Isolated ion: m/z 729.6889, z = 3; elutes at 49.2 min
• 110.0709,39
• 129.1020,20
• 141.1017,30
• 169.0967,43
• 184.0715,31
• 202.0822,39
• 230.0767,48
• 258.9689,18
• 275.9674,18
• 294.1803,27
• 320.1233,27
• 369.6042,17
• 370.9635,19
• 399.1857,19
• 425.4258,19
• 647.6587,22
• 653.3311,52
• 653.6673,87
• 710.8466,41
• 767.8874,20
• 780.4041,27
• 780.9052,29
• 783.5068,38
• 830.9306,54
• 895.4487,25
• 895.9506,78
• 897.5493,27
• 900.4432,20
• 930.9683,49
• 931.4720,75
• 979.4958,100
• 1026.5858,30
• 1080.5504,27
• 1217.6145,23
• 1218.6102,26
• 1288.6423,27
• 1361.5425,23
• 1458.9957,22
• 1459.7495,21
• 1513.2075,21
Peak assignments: 110.0709 is imm H, 129.1020 is y1-H2O, 202.0822 is a2, 230.0767 is b2, 294.1803 is y2, 399.1857 is int PAET, 653.3311 is y17 3+, 653.6673 is y17 3+ isotope, 780.4041 is y13 2+, 780.9052 is y13 2+ isotope, 830.9306 is y14 2+, 895.4487 is y15 2+, 930.9683 is y16 2+, 931.4720 is y16 2+ isotope, 979.4958 is y17 2+, 1080.5504 is y8, 1217.6145 is y9, 1218.6102 is y9 isotope, 1288.6423 is y10
Top hit: NDPAETTGLAHYLEHIMFK, 99%
Chemical formula: C98H147N25O30S
Calculated mass: 2186.0466 Da
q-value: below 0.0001
Precursor neutral mass: 2186.045 Da
Residues whose order the peaks leave open: N1-D2, T7-L9, Y12-M17, F18-K19

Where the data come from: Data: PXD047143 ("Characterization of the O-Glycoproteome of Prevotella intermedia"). Material from Prevotella intermedia ATCC 25611 = DSM 20706 was analysed. The sample: strain: ATCC 25611. Digestion enzyme: trypsin. MS instrument: Orbitrap Fusion Lumos.